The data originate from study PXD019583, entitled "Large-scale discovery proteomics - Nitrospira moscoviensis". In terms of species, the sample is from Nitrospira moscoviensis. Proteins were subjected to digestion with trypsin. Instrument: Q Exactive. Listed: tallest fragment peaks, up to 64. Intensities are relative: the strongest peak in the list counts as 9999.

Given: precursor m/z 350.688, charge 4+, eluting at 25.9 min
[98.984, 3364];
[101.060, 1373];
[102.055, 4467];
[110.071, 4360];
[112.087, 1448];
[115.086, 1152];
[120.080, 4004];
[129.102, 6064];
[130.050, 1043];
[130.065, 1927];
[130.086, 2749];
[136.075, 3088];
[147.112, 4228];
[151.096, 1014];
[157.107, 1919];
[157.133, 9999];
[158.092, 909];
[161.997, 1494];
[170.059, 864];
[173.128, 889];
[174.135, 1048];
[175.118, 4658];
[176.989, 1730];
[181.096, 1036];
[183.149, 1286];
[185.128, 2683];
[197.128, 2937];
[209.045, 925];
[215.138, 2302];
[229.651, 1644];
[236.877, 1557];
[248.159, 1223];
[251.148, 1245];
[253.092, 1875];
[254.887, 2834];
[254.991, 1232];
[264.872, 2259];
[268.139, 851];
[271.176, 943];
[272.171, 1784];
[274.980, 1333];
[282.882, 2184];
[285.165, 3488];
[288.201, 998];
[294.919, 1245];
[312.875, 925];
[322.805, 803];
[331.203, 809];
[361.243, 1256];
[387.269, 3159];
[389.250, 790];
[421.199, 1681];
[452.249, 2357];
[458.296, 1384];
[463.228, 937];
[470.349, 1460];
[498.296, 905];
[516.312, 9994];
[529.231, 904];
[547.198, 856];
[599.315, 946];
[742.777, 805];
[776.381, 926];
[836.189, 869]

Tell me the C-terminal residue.
K, lysine.

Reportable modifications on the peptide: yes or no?
No, nothing to report.

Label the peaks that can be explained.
{"147.112": "y1 +K", "248.159": "y2 +T", "361.243": "y3 +L", "285.165": "b2 +RQ", "129.102": "y1-H2O", "130.086": "y1-NH3", "268.139": "b2-NH3", "102.055": "E immonium", "110.071": "H immonium", "112.087": "R-NH3 immonium", "136.075": "Y immonium"}

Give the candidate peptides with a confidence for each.
RQEPIHDYLTK
Probability correct: 99%